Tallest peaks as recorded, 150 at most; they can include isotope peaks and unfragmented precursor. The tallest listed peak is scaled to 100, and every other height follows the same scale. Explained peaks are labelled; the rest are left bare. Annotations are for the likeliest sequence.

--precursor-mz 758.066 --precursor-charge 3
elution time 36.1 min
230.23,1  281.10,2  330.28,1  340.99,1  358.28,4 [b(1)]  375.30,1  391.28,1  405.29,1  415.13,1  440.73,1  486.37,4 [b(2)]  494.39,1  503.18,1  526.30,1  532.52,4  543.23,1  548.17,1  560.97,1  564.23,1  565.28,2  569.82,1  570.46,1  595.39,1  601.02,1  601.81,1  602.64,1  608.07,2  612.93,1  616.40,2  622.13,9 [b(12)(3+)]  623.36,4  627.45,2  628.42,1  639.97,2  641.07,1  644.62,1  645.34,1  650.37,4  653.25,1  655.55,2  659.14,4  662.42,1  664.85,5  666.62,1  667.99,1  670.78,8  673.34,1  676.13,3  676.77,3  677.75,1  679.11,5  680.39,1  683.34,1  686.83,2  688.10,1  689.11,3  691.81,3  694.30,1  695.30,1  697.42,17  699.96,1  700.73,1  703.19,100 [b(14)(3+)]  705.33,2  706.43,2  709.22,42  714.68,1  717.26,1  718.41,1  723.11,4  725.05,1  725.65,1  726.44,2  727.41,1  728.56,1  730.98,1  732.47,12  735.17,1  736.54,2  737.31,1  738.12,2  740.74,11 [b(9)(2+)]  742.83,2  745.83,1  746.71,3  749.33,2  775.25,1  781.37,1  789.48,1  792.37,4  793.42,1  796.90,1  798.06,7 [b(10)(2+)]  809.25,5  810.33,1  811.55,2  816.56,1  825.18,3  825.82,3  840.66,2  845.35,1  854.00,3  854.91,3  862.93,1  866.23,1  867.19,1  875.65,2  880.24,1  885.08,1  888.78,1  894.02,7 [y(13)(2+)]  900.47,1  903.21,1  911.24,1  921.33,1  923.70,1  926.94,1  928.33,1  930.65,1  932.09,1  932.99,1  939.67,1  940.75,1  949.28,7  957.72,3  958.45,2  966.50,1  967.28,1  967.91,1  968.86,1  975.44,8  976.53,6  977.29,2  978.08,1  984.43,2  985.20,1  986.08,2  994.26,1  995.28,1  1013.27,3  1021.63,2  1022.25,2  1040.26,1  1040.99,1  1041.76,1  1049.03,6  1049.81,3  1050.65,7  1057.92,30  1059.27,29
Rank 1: [+229.1629]-QQHGEANK[+229.1629]ENIRQDF
Estimated confidence: near certain, 99%
Modifications: a TMT 6/10/11-plex tag on the N-terminus and a TMT 6/10/11-plex tag on K8
Bond coverage: 6 of 14
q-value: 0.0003
Source protein: Pre-mRNA-splicing factor SPF27 (BCAS2, O75934)
Protein positions: 211-225
Organism: Homo sapiens
Precursor neutral mass: 2271.176 Da
Residues whose order the peaks leave open: H3-E9, I11-R12, Q13-D14

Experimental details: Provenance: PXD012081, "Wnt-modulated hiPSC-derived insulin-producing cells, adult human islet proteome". Biological source: Homo sapiens. For digestion, trypsin was used. Instrument: Orbitrap Fusion, CID. Fragment m/z values are accurate only to about 0.5.